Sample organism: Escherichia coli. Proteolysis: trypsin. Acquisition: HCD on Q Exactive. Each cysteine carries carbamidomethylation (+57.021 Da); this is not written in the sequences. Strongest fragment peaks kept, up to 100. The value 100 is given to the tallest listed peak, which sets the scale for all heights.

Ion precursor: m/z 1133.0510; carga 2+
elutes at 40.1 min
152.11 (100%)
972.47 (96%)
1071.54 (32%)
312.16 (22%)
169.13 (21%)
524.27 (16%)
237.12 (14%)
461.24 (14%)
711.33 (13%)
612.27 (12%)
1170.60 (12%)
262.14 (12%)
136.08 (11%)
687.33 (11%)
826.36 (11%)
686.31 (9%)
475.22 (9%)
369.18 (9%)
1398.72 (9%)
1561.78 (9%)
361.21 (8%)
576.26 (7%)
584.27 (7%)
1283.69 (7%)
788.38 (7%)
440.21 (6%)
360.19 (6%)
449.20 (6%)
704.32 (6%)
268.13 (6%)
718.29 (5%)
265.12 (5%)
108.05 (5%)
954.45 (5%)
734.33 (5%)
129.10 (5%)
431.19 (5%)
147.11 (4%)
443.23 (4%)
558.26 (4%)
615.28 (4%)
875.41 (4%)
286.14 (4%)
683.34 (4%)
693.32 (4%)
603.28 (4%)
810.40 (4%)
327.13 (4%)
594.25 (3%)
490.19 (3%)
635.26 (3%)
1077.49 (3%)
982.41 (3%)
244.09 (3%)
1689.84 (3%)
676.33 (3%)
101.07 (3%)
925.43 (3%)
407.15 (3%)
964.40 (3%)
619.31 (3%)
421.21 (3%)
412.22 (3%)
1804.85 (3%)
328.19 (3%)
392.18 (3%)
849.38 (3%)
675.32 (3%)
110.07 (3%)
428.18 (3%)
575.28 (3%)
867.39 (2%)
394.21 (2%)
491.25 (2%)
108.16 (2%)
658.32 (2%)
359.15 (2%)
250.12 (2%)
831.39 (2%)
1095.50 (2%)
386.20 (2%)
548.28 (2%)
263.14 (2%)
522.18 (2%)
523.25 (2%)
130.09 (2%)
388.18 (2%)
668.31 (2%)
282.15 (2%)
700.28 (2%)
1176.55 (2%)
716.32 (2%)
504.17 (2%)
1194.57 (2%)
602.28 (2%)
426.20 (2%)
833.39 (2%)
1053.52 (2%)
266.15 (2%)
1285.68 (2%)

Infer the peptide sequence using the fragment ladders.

The 2+ precursor at m/z 1133.0510 corresponds to a neutral mass of 2264.087 Da.

Series: y; read from: C-terminus; start: water plus a proton (19.018):
y1 147.11: +128.09 = K
y2 262.14: +115.03 = D
y3 361.21: +99.07 = V
y4 524.27: +163.06 = Y
y5 687.33: +163.06 = Y
y6 788.38: +101.05 = T
y7 875.41: +87.03 = S
y8 972.47: +97.06 = P
y9 1071.54: +99.07 = V
y10 1170.60: +99.06 = V
y11 1283.69: +113.09 = L/I
y12 1398.72: +115.03 = D
y13 1561.78: +163.06 = Y
y? 1689.84: +128.06 = a gap, perhaps Q, or A + G
y? 1804.85: +115.01 = D
Step from the last y ion to MH+: 460.24 = an unassigned stretch

b ions in order from the N-terminus, measured from a proton (1.007):
b2 265.12: +264.11 = a gap, perhaps T + Y
b? 461.24: +196.12 = a gap, perhaps P + V
b? 576.26: +115.02 = D
b? 704.32: +128.06 = a gap, perhaps Q, or A + G
b? 867.39: +163.07 = Y
b? 982.41: +115.02 = D
b? 1095.50: +113.09 = L/I
b? 1194.57: +99.07 = V

These singly charged ions give only part of the sequence: [264.11 Da][196.12 Da]D[128.06 Da]YDLVVPSTYYVDK. L stands for leucine or isoleucine, which have the same mass.

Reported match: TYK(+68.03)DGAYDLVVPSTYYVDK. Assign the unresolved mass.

264.11: TY, 264.111 by calculation
196.12: K(+68.03), 196.121 by calculation
128.06: GA, 128.059 by calculation
Total: 2264.089 Da calculated, 2264.087 Da from the precursor.

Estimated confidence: 99%
Peak assignments:
| m/z | ion |
|---|---|
| 129.10 | y1-H2O |
| 130.09 | y1-NH3 |
| 136.08 | imm Y |
| 147.11 | y1 |
| 237.12 | a2 |
| 244.09 | int(DGA) |
| 262.14 | y2 |
| 263.14 | int(YV) |
| 265.12 | b2 |
| 268.13 | int(PST-H2O) |
| 286.14 | int(PST) |
| 312.16 | int(K(+68.03)D) |
| 327.13 | int(YY) |
| 328.19 | int(DLV) |
| 360.19 | int(YK(+68.03)) |
| 361.21 | y3 |
| 369.18 | int(K(+68.03)DG) |
| 392.18 | int(YDL) |
| 407.15 | int(DGAY) |
| 428.18 | int(TYY) |
| 440.21 | int(K(+68.03)DGA) |
| 443.23 | b3-H2O |
| 449.20 | int(PSTY) |
| 461.24 | b3 |
| 475.22 | int(YK(+68.03)D) |
| 524.27 | y4 |
| 558.26 | b4-H2O |
| 576.26 | b4 |
| 612.27 | int(PSTYY) |
| 615.28 | b5-H2O |
| 676.33 | a6 |
| 686.31 | b6-H2O |
| 687.33 | y5 |
| 704.32 | b6 |
| 711.33 | int(PSTYYV) |
| 788.38 | y6 |
| 849.38 | b7-H2O |
| 867.39 | b7 |
| 875.41 | y7 |
| 954.45 | y8-H2O |
| 964.40 | b8-H2O |
| 972.47 | y8 |
| 982.41 | b8 |
| 1053.52 | y9-H2O |
| 1071.54 | y9 |
| 1077.49 | b9-H2O |
| 1095.50 | b9 |
| 1170.60 | y10 |
| 1176.55 | b10-H2O |
| 1194.57 | b10 |
| 1283.69 | y11 |
| 1398.72 | y12 |
| 1561.78 | y13 |
| 1689.84 | y15 |
| 1804.85 | y16 |